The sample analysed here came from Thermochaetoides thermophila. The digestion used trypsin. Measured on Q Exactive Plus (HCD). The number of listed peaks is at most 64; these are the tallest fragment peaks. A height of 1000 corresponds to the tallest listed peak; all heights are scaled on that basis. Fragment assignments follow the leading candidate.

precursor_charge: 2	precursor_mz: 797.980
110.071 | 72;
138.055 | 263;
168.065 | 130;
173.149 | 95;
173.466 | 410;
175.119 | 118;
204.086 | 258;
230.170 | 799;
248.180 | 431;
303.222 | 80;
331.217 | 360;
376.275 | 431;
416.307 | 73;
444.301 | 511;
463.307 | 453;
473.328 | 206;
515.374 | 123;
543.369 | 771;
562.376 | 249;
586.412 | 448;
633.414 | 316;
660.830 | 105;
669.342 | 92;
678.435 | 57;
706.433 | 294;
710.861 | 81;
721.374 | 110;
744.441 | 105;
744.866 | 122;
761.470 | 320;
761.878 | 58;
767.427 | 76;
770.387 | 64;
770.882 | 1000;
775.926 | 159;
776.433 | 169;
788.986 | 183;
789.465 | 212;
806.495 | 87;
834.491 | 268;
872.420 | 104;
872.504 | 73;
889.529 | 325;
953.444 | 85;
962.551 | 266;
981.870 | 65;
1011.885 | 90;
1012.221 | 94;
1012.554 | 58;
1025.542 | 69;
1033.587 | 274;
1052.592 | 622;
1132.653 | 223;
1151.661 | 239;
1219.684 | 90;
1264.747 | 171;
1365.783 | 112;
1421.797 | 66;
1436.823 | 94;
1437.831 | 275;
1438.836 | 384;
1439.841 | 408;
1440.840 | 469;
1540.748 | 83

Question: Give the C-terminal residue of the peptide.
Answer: Residue: lysine (K).

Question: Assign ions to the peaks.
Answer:
376.28,y1 +K[+229.1629]
463.31,y2 +S
562.38,y3 +V
633.41,y4 +A
761.47,y5 +Q
889.53,y6 +Q
1052.59,y7 +Y
1151.66,y8 +V
1264.75,y9 +L
331.22,b1 +[+229.1629]-T
444.30,b2 +L
543.37,b3 +V
706.43,b4 +Y
834.49,b5 +Q
962.55,b6 +Q
1033.59,b7 +A
1132.65,b8 +V
1219.68,b9 +S
744.44,y5-NH3
872.50,y6-NH3
303.22,a1
416.31,a2
515.37,a3
678.44,a4
806.50,a5
789.47,prec-NH3 2+
230.17,whole tag

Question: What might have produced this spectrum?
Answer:
#1 [+229.1629]-TLVYQQAVSK[+229.1629]: confident

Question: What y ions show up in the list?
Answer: y1, y2, y3, y4, y5, y6, y7, y8 and y9.

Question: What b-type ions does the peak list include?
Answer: b1, b2, b3, b4, b5, b6, b7, b8 and b9.

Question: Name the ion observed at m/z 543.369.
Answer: The ion b3 gives the peak at m/z 543.369; it corresponds to the first 3 residues (TLV), charge 1+.

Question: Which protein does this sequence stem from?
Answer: Aspartyl-tRNA synthetase-like protein (CTHT_0060810, G0SF50, Chaetomium thermophilum), residues 471 to 480.